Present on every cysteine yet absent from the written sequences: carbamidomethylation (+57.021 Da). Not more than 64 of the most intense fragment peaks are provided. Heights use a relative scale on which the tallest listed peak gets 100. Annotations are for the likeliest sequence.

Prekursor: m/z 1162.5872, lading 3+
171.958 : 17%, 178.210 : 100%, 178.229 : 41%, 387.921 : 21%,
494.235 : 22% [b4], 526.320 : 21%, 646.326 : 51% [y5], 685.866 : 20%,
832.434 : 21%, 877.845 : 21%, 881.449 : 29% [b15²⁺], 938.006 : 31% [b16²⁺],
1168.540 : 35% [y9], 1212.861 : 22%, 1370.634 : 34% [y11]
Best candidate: NHELSGLNK(gg)EELAVLLLQSDPFFMPEICK
Match probability: 60%

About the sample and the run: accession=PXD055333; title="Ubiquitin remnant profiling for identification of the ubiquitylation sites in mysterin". The sample analysed here came from Homo sapiens. Experimental condition: strain: HEK293T; material: cells; genotype: mysterin RING finger mutant (H4014N) overexpression; extract: K-ε-GG ubiquitin remnant peptide enrichment. enzyme=trypsin. Instrument and fragmentation method: Orbitrap Fusion Lumos, HCD.